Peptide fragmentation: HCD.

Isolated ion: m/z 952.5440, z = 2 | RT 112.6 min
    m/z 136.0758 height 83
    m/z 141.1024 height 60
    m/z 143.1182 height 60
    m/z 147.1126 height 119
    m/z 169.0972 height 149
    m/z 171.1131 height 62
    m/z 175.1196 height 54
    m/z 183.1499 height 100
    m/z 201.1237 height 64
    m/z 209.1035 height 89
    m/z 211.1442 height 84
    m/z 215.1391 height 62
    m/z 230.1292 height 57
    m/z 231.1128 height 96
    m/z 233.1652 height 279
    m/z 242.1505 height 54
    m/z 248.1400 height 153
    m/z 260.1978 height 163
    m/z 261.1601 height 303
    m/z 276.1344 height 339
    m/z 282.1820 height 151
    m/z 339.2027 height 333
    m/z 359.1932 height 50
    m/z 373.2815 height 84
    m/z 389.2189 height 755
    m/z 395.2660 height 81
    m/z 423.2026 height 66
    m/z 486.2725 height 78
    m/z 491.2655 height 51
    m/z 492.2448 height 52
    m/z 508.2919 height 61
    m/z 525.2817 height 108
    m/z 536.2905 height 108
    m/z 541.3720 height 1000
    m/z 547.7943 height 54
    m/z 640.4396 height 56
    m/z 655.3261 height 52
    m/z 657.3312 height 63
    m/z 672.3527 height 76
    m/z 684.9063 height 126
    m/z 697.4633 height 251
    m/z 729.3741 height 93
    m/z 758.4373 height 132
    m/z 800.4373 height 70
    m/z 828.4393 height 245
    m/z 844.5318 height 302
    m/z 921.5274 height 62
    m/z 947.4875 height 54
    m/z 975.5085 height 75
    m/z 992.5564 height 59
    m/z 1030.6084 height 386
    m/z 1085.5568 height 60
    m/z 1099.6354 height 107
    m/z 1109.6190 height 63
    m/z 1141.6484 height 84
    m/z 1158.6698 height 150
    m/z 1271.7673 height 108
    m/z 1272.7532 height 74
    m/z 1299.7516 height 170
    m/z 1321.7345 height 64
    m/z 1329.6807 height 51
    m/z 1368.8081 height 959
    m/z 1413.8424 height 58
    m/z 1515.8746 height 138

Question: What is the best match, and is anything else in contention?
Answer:
1. IFQFPLQWFGVPAILK (confident, 99%)

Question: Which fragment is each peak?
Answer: 541.3720 -> y5 | 1368.8081 -> y12 | 389.2189 -> b3 | 1030.6084 -> y9 | 276.1344 -> int. FQ | 339.2027 -> int. PLQ | 261.1601 -> b2 | 844.5318 -> y8 | 233.1652 -> a2 | 697.4633 -> y7 | 260.1978 -> y2 | 248.1400 -> int. FQ-CO | 282.1820 -> int. PAI | 1158.6698 -> y10 | 169.0972 -> int. PA | 1515.8746 -> y13 | 758.4373 -> y13^2+ | 684.9063 -> y12^2+ | 147.1126 -> y1 | 536.2905 -> b4 | 525.2817 -> int. PLQW | 183.1499 -> int. PL-CO | 729.3741 -> int. PLQWFG | 373.2815 -> y3 | 211.1442 -> int. PL | 1141.6484 -> y10-NH3 | 395.2660 -> int. PAIL | 486.2725 -> int. QFPL | 672.3527 -> int. PLQWF | 423.2026 -> int. FQF | 508.2919 -> a4 | 141.1024 -> int. PA-CO | 640.4396 -> y6 | 242.1505 -> int. LQ

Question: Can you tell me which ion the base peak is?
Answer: The peak at m/z 541.3720 is y5: the last 5 residues (PAILK), charge 1+.

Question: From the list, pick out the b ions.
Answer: b2, b3 and b4.

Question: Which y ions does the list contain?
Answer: y1, y2, y3, y5, y6, y7, y8, y9, y10, y12 and y13.

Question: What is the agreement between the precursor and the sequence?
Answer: m/z calculated: 952.5453. Resulting error: -1.3 ppm.